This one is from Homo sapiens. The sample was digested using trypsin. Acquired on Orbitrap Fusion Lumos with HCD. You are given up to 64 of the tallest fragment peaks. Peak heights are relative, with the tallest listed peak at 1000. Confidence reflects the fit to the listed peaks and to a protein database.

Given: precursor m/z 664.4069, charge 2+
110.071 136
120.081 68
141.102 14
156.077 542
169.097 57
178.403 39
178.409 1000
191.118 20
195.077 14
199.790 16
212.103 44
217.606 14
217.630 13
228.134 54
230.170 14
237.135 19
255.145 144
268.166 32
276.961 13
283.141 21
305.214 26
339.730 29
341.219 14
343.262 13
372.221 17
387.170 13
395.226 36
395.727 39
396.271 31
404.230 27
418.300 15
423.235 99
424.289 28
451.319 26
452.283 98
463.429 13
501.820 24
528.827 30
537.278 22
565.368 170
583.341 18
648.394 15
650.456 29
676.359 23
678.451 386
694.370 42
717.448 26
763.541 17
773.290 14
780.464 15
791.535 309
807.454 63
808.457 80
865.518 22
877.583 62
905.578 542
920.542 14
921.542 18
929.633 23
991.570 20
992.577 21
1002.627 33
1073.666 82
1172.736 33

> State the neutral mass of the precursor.
1326.799 Da = 2 × (m/z − 1.00728).

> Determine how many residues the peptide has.
Residues: 9.

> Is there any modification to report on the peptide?
Yes, it bears a TMTpro tag on the N-terminus.

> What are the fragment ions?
{"156.077": "y1 +H", "255.145": "y2 +V", "423.235": "y4 +PA", "537.278": "y5 +N", "452.283": "b1 +[+304.2071]-F", "565.368": "b2 +L", "678.451": "b3 +L", "791.535": "b4 +L", "905.578": "b5 +N", "1002.627": "b6 +P", "1073.666": "b7 +A", "1172.736": "b8 +V", "237.135": "y2-H2O", "424.289": "a1", "650.456": "a3", "763.541": "a4", "877.583": "a5", "141.102": "PA-CO internal", "169.097": "PA internal", "212.103": "NP internal", "228.134": "LN internal", "268.166": "PAV internal", "283.141": "NPA internal", "341.219": "LLN internal", "110.071": "imm. H", "120.081": "imm. F", "305.214": "whole tag"}

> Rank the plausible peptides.
[+304.2071]-FLLLNPAVH, probability 0.99

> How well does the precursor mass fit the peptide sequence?
Theory gives m/z 664.4065; the error is then +0.6 ppm.

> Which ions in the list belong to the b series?
b1, b2, b3, b4, b5, b6, b7 and b8.

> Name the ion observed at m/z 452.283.
Ion: b1. m/z: 452.283. Corresponds to the first residue (F), charge 1+.